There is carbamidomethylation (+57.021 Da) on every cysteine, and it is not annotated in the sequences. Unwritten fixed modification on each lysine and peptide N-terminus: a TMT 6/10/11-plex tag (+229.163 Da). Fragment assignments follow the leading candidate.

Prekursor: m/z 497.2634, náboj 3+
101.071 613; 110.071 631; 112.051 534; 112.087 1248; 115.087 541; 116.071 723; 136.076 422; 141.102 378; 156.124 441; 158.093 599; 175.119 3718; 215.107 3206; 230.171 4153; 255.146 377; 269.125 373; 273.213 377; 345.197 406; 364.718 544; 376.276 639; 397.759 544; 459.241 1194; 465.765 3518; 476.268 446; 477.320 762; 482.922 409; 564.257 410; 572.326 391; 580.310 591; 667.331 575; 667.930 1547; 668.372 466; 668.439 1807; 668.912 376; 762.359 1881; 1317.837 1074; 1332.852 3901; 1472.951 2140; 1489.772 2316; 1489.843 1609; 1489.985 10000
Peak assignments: {"y1+": 175.119, "y4+": 564.257, "y6+": 762.359, "b1+": 345.197, "b2+": 459.241, "b3+": 572.326, "b4++": 364.718, "y1-NH3+": 158.093, "p+": 1489.772, "imm Q": 101.071, "imm R-NH3": 112.087, "cleaved tag": 230.171}
Likeliest peptide: DNLRPTCTQR
Estimated probability: 99%
Modified residues: only the fixed ones; Elemental formula: C57[13C]4H105N20[15N]O20S; Bonds covered: 6 of 9; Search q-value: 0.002; Protein: TRIO and F-actin-binding protein (TRIOBP, Q9H2D6); Residues: 842-851; Observed mass: 1488.768 Da

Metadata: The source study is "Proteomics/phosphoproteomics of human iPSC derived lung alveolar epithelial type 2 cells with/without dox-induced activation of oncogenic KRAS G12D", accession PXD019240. Sample origin: Homo sapiens. Conditions of this sample: strain: iPSC line with NKX2-1 GFP and SFTPC tdTomato reporters; material: iPSC-derived alveolar epithelial type 2 cells; genotype: doxycycline-inducible KRAS G12D in AAVS1; extract: whole proteome; tmt mix: doxycycline vs vehicle. Protein digestion was performed with trypsin. Mass spectrometer used: Q Exactive HF-X. Fragment peaks have been charge-reduced to 1+ wherever their charge could be determined.